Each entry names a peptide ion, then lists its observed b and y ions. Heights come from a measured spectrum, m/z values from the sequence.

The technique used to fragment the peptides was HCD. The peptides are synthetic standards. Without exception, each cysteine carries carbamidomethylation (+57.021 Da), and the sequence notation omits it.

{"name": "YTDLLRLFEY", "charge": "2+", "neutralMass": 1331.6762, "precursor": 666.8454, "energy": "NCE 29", "MZ": [1068.572, 182.081, 265.118, 840.461, 1022.567, 380.145, 1151.609, 727.377, 1169.620, 953.545, 875.499, 762.414, 311.124, 576.308, 493.229, 458.192, 511.787, 381.711, 438.253, 606.313, 571.276], "intensity": [1000, 510, 510, 450, 420, 410, 410, 320, 320, 240, 200, 180, 130, 110, 100, 50, 40, 30, 30, 30, 20], "ion": ["y8", "y1", "b2", "y6", "b8", "b3", "b9", "y5", "y9", "y7", "b7", "b6", "y2", "b9++", "b4", "y3", "b8++", "b6++", "b7++", "b5", "y4"]}

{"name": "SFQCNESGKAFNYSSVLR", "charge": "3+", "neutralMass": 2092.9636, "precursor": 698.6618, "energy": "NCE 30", "MZ": [866.410, 1056.547, 561.336, 838.442, 985.510, 724.399, 786.394, 474.303, 930.439, 175.119, 235.108, 664.852, 621.336, 1241.664, 1328.696, 592.825, 1184.642], "intensity": [1000, 935, 913, 804, 761, 717, 565, 435, 413, 370, 370, 326, 304, 152, 130, 109, 109], "ion": ["y15++", "y9", "y5", "y7", "y8", "y6", "y14++", "y4", "y16++", "y1", "b2", "y12++", "y11++", "y11", "y12", "y10++", "y10"]}

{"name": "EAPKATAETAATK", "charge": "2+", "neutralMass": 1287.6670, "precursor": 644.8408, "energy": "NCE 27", "MZ": [544.801, 863.447, 580.320, 792.410, 248.160, 1088.595, 691.362, 147.113, 201.087, 491.282, 496.275, 497.272, 991.542, 319.198, 598.320, 1041.521, 390.235, 485.746, 521.264, 620.325, 1142.569], "intensity": [1000, 160, 120, 100, 50, 50, 40, 30, 30, 30, 30, 30, 30, 20, 20, 20, 10, 10, 10, 10, 10], "ion": ["y11++", "y9", "y12++", "y8", "y2", "y11", "y7", "y1", "b2", "y5", "y10++", "b5", "y10", "y3", "b6", "b11", "y4", "b10++", "b11++", "y6", "b12"]}